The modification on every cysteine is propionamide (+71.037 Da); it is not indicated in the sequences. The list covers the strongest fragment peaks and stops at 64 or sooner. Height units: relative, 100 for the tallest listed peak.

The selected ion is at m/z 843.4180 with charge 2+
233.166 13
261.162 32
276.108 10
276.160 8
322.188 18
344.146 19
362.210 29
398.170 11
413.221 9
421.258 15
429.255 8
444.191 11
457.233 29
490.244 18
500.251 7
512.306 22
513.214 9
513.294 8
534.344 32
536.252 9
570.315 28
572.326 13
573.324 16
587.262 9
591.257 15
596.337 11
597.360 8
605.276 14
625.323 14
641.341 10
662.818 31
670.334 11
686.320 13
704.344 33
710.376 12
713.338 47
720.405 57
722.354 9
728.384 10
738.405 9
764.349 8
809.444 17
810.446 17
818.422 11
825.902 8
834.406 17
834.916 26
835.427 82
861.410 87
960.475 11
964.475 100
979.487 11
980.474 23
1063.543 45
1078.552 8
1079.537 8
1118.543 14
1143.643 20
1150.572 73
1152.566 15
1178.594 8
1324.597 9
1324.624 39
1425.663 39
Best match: FLTCSVEDGELVFR, confident, 99%
Formula: C75H116N18O24S; Calculated mass: 1684.8131 Da; Precursor error: +5.0 ppm; Explained intensity: 56%; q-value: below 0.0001; Species: Homo sapiens
Annotation:
y2: 322.188
y3: 421.258
y4: 534.344
y6: 720.405
y7: 835.427
y8: 964.475
y9: 1063.543
y10: 1150.572
y11: 1324.624
y11++: 662.818
y12: 1425.663
y12++: 713.338
b2: 261.162
b3: 362.210
b4: 536.252
b6: 722.354
b5-H2O: 605.276
b6-H2O: 704.344
a2: 233.166
prec-H2O++: 834.406
prec-NH3++: 834.916
internal VED: 344.146

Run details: The sample originates from Homo sapiens. Sample details: material: cerebral cortex; clinical group: chronic traumatic encephalopathy; extract: sarkosyl-insoluble fraction. Protein cleavage by trypsin. Note that the instrument was timsTOF Pro.